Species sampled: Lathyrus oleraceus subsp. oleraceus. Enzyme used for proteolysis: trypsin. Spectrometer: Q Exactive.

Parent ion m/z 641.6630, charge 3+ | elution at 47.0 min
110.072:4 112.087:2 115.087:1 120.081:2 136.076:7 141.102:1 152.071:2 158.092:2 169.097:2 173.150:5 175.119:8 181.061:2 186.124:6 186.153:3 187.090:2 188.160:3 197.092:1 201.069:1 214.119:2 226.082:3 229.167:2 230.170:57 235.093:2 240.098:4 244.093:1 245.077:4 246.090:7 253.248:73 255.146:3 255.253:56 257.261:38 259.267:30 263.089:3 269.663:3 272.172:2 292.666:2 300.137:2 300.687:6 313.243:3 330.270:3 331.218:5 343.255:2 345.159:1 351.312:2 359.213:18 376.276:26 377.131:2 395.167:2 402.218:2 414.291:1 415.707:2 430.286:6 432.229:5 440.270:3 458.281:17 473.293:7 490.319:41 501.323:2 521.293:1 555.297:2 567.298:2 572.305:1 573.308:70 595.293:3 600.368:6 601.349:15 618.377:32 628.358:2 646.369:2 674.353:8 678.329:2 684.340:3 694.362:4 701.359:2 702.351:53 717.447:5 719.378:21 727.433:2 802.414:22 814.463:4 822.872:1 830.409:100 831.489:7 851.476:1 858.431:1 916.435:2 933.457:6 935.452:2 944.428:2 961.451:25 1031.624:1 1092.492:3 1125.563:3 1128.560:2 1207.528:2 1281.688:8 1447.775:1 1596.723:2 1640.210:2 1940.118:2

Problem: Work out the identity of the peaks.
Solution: y(1) +K(tmt) at 376.276, y(2) +N at 490.319, y(3) +Q at 618.377, y(4) +V at 717.447, y(5) +N at 831.489, b(1) +(tmt)-E at 359.213, b(2) +V at 458.281, b(3) +D at 573.308, b(4) +E at 702.351, b(5) +Q at 830.409, b(6) +M at 961.451, b(7) +M at 1092.492, y(2)-NH3 at 473.293, y(3)-H2O at 600.368, y(3)-NH3 at 601.349, y(5)-NH3 at 814.463, b(2)-H2O at 440.270, b(3)-H2O at 555.297, b(4)-H2O at 684.340, b(6)-NH3 at 944.428, a(1) at 331.218, a(2) at 430.286, a(4) at 674.353, a(5) at 802.414, a(6) at 933.457, NV-CO internal at 186.124, NV internal at 214.119, MM-CO internal at 235.093, DE internal at 245.077, MN internal at 246.090, MM internal at 263.089, MNV internal at 345.159, MMN internal at 377.131, intact tag at 230.170

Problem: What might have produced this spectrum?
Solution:
  (tmt)-EVDEQMMNVQNK(tmt) (confidence 99%)

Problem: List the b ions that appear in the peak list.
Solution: b1, b2, b3, b4, b5, b6 and b7.

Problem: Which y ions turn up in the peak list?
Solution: y1, y2, y3, y4 and y5.

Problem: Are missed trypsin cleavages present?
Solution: There are none.

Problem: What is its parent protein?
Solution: Tubulin beta-1 chain (TUBB1, P29500, Pisum sativum), residues 325 to 336; number of other genes with the same peptide: 5.